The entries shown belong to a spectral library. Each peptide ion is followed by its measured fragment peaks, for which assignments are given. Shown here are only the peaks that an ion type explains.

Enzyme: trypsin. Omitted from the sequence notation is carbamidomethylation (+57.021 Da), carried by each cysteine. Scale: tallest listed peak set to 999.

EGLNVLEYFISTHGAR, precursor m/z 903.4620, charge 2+
• mz = 1506.764, rel = 73, id = y13
• mz = 1392.726, rel = 201, id = y12
• mz = 1293.656, rel = 999, id = y11
• mz = 1180.572, rel = 903, id = y10
• mz = 1162.562, rel = 78, id = y10-H2O
• mz = 1051.529, rel = 726, id = y9
• mz = 888.467, rel = 505, id = y8
• mz = 741.399, rel = 282, id = y7
• mz = 628.315, rel = 410, id = y6
• mz = 541.283, rel = 95, id = y5
• mz = 513.267, rel = 161, id = b5
• mz = 496.235, rel = 91, id = b5-NH3
• mz = 495.255, rel = 340, id = b5-H2O
• mz = 485.270, rel = 100, id = a5
• mz = 440.235, rel = 115, id = y4
• mz = 414.198, rel = 202, id = b4
• mz = 397.171, rel = 73, id = b4-NH3
• mz = 396.187, rel = 247, id = b4-H2O
• mz = 384.224, rel = 128, id = internal GLNV
• mz = 327.203, rel = 109, id = internal LNV
• mz = 303.176, rel = 108, id = y3
• mz = 300.154, rel = 149, id = b3
• mz = 285.155, rel = 120, id = internal GLN
• mz = 282.143, rel = 92, id = b3-H2O
• mz = 243.133, rel = 80, id = internal LE
• mz = 228.134, rel = 190, id = internal LN
• mz = 215.139, rel = 111, id = internal LE-CO
• mz = 214.119, rel = 91, id = internal NV
• mz = 213.159, rel = 83, id = internal VL
• mz = 201.123, rel = 100, id = internal IS
• mz = 187.071, rel = 140, id = b2
• mz = 186.123, rel = 127, id = internal NV-CO
• mz = 175.119, rel = 195, id = y1
• mz = 173.128, rel = 82, id = internal IS-CO
• mz = 136.075, rel = 299, id = imm. Y
• mz = 120.081, rel = 383, id = imm. F
• mz = 110.071, rel = 77, id = imm. H
Conf.: almost certain